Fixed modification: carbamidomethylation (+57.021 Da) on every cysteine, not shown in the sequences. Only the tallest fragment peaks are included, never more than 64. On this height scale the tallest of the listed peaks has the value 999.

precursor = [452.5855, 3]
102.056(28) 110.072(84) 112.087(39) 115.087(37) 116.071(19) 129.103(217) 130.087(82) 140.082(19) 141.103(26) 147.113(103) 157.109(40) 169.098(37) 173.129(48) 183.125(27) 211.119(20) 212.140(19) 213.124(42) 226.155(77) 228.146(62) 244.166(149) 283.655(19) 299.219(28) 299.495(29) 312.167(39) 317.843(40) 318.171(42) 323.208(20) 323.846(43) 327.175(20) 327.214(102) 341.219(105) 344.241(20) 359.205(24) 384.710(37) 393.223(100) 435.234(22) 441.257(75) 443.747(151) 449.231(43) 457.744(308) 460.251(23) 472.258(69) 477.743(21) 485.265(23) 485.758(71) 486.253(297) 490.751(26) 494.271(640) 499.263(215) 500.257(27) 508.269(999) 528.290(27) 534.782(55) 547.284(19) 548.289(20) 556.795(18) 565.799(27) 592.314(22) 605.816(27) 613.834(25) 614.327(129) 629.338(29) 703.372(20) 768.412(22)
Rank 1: RAVNSTRETPPK, 99%
Modified residues: none
Elemental formula: C56H98N20O19
Mass error: +2.2 ppm
Share of listed intensity explained: 56%
Backbone bonds with an ion: 10 of 11
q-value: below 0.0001
Taxon: Mus musculus
Peak labels:
mz,ion
147.113,y1 +K
244.166,y2 +P
341.219,y3 +P
228.146,b2 +RA
327.214,b3 +V
441.257,b4 +N
528.290,b5 +S
629.338,b6 +T
393.223,b7^2 +R
457.744,b8^2 +E
508.269,b9^2 +T
556.795,b10^2 +P
129.103,y1-18
130.087,y1-17
226.155,y2-18
323.208,y3-18
213.124,y4-17^2
211.119,b2-17
768.412,b7-17
384.710,b7-17^2
449.231,b8-17^2
499.263,b9-18^2
299.219,a3
102.056,imm E
112.087,imm R-17

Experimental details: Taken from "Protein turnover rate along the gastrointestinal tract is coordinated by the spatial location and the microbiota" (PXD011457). The sample was prepared from Mus musculus. The sample: fraction: SAX fraction pH 11. The proteins had been digested by trypsin. Method used for fragmentation: HCD.